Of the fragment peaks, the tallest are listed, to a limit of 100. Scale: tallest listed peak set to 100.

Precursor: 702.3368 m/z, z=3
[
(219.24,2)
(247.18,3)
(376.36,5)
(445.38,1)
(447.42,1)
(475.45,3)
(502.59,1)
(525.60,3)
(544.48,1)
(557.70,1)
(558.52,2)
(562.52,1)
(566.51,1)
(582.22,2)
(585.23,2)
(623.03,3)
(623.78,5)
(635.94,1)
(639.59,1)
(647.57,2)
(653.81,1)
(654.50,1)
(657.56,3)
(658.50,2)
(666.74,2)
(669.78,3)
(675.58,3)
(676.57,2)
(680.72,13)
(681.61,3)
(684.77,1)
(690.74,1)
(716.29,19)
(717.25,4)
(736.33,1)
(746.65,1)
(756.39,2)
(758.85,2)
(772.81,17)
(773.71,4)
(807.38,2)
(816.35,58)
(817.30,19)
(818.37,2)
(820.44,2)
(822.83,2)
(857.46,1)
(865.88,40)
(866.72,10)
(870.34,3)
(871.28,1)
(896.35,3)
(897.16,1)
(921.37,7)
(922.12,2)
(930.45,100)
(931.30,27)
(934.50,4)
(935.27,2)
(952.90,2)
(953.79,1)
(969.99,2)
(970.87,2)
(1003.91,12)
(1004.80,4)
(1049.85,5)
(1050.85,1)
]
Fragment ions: y14^2 at 816.35, y15^2 at 865.88, y12^2 at 716.29, y13^2 at 772.81, y11^2 at 680.72, y17^2 at 1003.91, b2 at 247.18, y10^2 at 623.03, b4 at 475.45, b6 at 675.58, a2 at 219.24
ID: VFEVSLADLQNDEDHAFR (near certain)
Modifications: none; Formula: C92H137N25O32; Monoisotopic mass: 2103.9861 Da; Mass error: +1.2 ppm; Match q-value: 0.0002; Species: Selaginella moellendorffii

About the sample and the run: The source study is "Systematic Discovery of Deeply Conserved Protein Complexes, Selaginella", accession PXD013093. Source species: Selaginella moellendorffii. Protein cleavage by trypsin. The mass spectrometer used for acquisition was Orbitrap Fusion Lumos. Fragment tolerance: 0.5 m/z.